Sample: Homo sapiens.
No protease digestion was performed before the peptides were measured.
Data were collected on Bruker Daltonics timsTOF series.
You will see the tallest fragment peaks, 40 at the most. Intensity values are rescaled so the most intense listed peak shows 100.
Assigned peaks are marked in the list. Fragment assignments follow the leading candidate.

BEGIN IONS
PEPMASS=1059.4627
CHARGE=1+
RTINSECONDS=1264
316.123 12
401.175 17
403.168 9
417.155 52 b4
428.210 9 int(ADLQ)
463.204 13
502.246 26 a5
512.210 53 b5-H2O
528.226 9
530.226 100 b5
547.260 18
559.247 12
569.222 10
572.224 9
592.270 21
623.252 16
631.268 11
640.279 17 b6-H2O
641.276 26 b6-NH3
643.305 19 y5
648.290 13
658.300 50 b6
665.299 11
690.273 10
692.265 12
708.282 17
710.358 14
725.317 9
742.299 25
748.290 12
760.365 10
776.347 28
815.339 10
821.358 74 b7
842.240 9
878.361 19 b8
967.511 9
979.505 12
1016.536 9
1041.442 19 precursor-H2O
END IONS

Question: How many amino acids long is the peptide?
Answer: Residue count: 9.

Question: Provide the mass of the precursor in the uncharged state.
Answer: In daltons, 1058.455, from (m/z − 1.00728) × 1.

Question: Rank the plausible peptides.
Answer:
  TEADLQYGY: 0.99

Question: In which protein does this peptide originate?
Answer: Cullin-2 (CUL2, Q13617), residues 119 to 127.

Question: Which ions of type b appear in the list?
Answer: b4, b5, b6, b7 and b8.

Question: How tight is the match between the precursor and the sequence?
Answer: m/z calculated: 1059.4629. Resulting error: -0.2 ppm.

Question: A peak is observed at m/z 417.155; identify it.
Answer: The signal at m/z 417.155 is annotated b4: the first 4 residues (TEAD), charge 1+.